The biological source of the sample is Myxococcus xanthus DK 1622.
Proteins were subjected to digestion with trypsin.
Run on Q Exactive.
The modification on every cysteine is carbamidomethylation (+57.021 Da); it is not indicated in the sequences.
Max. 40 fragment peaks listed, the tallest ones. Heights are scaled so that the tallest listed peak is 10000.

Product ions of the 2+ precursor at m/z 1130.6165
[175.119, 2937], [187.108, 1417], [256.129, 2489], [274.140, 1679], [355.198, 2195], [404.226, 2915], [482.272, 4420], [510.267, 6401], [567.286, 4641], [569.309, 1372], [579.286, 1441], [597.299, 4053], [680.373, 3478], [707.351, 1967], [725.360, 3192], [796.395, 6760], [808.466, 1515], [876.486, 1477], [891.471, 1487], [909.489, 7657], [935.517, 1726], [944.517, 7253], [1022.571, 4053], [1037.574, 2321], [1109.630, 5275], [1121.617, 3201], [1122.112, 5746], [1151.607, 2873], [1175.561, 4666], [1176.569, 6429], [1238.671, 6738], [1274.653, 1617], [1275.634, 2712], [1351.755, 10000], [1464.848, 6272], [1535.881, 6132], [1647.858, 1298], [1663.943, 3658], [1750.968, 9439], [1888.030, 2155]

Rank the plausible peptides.
1) SVSVHSQAIIESLTKIYGATR, 99%

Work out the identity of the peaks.
1351.755 y12
1750.968 y16
909.489 b9
944.517 y17^2
796.395 b8
1238.671 y11
510.267 b5
1464.848 y13
1535.881 y14
1122.112 precursor-17^2
1109.630 y10
567.286 y5
482.272 a5
597.299 b6
1022.571 b10
1663.943 y15
680.373 y6
1121.617 precursor-18^2
725.360 b7
175.119 y1
404.226 y4
1151.607 b11
256.129 b3-18
1037.574 y19^2
355.198 b4-18
1888.030 y17
707.351 b7-18
935.517 y17-18^2
274.140 b3
808.466 y7
891.471 b9-18
579.286 b6-18
187.108 b2

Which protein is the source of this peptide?
Dipeptidyl-peptidase (MXAN_3774, Q1D5W7), residues 673 to 693.

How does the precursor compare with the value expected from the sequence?
The error is -1.7 ppm, given a calculated m/z of 1130.6184.